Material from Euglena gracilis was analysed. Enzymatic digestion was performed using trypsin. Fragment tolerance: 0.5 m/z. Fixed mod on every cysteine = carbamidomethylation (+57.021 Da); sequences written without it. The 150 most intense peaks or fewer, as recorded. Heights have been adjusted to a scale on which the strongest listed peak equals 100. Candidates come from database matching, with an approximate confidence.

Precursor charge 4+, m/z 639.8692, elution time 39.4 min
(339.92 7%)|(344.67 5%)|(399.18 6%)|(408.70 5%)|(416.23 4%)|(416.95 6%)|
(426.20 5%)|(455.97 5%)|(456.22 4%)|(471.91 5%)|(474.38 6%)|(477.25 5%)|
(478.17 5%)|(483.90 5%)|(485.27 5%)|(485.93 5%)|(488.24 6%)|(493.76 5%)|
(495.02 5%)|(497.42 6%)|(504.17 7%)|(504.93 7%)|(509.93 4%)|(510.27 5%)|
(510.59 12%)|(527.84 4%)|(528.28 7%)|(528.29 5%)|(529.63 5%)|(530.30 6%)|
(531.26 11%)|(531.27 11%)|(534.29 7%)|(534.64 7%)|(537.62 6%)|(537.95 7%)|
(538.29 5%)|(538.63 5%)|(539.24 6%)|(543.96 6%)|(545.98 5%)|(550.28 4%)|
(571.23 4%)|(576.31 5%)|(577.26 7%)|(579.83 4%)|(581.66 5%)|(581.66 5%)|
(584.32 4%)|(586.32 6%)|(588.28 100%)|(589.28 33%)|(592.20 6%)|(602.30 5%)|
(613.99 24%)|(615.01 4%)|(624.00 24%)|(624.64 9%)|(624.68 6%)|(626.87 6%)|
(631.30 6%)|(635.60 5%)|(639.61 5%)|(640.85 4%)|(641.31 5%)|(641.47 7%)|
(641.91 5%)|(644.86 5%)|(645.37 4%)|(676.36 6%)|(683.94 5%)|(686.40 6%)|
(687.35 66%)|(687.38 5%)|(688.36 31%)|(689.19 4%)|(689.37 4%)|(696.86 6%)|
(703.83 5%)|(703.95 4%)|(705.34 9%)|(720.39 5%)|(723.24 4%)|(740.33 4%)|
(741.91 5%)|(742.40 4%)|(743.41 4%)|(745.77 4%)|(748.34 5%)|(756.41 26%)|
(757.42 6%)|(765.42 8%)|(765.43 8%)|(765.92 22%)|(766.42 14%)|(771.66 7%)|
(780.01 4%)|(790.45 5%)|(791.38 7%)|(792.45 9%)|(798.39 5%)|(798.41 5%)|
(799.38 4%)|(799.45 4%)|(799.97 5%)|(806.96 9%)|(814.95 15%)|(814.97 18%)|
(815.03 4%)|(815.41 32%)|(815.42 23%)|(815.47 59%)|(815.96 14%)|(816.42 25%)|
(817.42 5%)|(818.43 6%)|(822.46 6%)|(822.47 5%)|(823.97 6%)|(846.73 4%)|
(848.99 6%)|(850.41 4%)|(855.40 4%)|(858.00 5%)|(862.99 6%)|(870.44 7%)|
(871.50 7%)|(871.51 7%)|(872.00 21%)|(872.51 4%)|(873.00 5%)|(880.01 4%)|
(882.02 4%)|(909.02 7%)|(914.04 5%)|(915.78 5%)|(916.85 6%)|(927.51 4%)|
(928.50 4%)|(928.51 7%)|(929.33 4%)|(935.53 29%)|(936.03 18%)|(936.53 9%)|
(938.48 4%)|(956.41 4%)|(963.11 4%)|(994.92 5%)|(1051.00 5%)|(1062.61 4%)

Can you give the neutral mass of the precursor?
The calculation (m/z − 1.00728) × 4 returns 2555.448 Da.

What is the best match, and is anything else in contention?
KYRQELKIVNVGTVLQVGDGIAR
ID confidence: 99%
Other candidates: n/a

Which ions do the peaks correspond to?
m/z 588.28: y6
m/z 687.35: y7
m/z 815.47: y8
m/z 589.28: y6 iso1
m/z 935.53: b16^2
m/z 624.00: b16^3
m/z 765.92: b13^2
m/z 872.00: b15^2
m/z 814.97: b14^2
m/z 510.59: b13^3
m/z 531.27: y5
m/z 705.34: b5
m/z 818.43: b6
m/z 576.31: b4
m/z 416.23: y4